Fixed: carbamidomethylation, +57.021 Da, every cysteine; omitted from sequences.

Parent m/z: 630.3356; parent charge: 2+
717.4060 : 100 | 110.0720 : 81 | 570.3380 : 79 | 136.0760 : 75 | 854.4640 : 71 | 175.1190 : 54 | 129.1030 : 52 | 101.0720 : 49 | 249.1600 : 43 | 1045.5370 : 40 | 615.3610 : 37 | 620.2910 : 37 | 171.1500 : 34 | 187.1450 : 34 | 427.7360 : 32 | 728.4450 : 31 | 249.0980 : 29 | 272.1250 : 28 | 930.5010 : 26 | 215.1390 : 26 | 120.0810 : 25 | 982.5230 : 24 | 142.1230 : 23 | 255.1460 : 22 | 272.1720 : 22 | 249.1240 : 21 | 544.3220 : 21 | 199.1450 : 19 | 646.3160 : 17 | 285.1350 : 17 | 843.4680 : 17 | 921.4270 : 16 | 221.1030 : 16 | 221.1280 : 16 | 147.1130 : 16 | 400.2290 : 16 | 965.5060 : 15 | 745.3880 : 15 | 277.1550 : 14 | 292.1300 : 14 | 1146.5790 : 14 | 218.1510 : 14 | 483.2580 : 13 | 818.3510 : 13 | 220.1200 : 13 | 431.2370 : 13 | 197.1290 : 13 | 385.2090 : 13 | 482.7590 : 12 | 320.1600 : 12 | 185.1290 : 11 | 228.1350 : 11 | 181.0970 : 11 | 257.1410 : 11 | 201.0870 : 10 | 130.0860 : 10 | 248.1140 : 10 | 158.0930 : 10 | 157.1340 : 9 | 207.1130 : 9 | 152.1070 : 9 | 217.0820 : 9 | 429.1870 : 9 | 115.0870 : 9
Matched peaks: 175.1190 -> y1+ +R, 431.2370 -> y3+ +QQ, 544.3220 -> y4+ +L, 615.3610 -> y5+ +A, 728.4450 -> y6+ +L, 843.4680 -> y7+ +D, 930.5010 -> y8+ +S, 1045.5370 -> y9+ +D, 1146.5790 -> y10+ +T, 215.1390 -> b2+ +LT, 158.0930 -> y1-NH3+, 197.1290 -> b2-H2O+, 187.1450 -> a2+, 101.0720 -> imm. Q
Interpretation: LTDSDLALQQR (almost certain)
Calculated mass: 1258.6517 Da | Precursor mass error: +3.9 ppm | Intensity explained: 24% | Bond coverage: 9 of 10 | Neutral mass: 1258.657 Da | Residues the ladder does not order: none

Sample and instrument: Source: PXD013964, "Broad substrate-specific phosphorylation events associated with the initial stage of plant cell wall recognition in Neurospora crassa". The sample comes from Neurospora crassa. Experimental condition: strain: FGSC 2489; genotype: wild type; medium: Vogel's salts, pre-grown on 2% sucrose; treatment: D-xylose; dose: 2 mM; time: 2 minute. Proteolysis: trypsin. The spectra were recorded on Q Exactive.